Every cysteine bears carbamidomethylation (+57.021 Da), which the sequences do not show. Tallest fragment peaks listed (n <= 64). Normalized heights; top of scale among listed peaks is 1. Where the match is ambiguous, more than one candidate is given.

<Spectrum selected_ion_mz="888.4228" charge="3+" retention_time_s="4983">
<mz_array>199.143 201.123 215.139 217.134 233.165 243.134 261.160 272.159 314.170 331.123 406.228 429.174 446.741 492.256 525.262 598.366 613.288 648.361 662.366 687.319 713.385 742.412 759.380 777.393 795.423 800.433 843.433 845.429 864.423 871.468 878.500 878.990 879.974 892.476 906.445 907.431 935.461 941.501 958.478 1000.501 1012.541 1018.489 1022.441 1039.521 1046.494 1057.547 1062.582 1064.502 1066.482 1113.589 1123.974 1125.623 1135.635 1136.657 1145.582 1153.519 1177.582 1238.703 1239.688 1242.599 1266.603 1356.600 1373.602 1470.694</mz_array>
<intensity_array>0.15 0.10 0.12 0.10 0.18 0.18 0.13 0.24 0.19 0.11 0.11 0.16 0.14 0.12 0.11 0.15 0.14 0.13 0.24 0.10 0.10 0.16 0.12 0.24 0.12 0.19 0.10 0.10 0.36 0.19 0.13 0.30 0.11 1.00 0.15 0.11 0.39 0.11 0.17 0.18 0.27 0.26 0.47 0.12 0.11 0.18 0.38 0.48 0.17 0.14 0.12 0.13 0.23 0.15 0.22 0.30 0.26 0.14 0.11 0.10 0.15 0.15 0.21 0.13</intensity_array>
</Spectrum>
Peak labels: 492.256 y4, 662.366 y6, 777.393 y7, 864.423 y8, 935.461 y9, 1064.502 y10, 1177.582 y11, 243.134 b2, 613.288 b5, 1373.602 b12, 598.366 y6-CH4SO, 759.380 y7-H2O, 871.468 y9-CH4SO, 1000.501 y10-CH4SO, 1046.494 y10-H2O, 1113.589 y11-CH4SO, 1266.603 y23-H2O++, 215.139 a2, 314.170 internal IEA, 331.123 internal ASDG
Assignment: IENQQGMTNLDEIIEASDGIM[Oxidation]VAR - 90%
Modified residues: oxidation on M21 | Error: -4.2 ppm | Matched intensity: 34% | Bond coverage: 10 of 23 | Stretches of unproven order: I1-E2, N3-Q5, G6-E12, G19-I20, M21-R24

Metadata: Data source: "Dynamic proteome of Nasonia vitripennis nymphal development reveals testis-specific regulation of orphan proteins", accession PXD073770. In terms of species, the sample is from Nasonia vitripennis. Proteins were digested with trypsin. Data were collected on Q Exactive HF.